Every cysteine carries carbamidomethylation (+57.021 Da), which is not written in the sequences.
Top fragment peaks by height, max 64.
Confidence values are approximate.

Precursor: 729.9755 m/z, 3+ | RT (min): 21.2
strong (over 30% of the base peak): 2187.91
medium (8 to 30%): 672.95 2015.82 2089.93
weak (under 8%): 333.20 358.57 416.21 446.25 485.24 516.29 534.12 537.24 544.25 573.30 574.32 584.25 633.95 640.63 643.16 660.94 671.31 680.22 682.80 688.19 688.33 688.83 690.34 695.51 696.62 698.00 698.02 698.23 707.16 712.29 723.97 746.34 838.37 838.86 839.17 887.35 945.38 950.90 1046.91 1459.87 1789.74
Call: TAKDS[Phospho]DDDDDVAVTVDRDR, highly likely, 90%
PTMs: phosphorylation on S5 | Calculated mass: 2186.8965 Da | Precursor error: +3.7 ppm | Bonds covered: 6 of 18 | Measured neutral mass: 2186.905 Da | Residues the ladder does not order: T1-A2, K3-D4, S5-D6, D10-D16, R17-R19
Annotated peaks: b4 (416.21), y3 (446.25), b5-H3PO4 (485.24), y4-NH3 (544.25), y10++ (573.30), b6-H2O (680.22), y12++ (688.33), y12++ iso1 (688.83), b6 (698.23), precursor-H2O+++ (723.97), y16-H3PO4 (1789.74), y17 (2015.82), precursor (2187.91)

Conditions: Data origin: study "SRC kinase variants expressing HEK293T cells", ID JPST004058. organism=Homo sapiens. Sample details: strain: HEK293T; material: cell lysate; extract: TiO2 phosphopeptide enrichment; genotype: GFP only (control). The protease used was trypsin.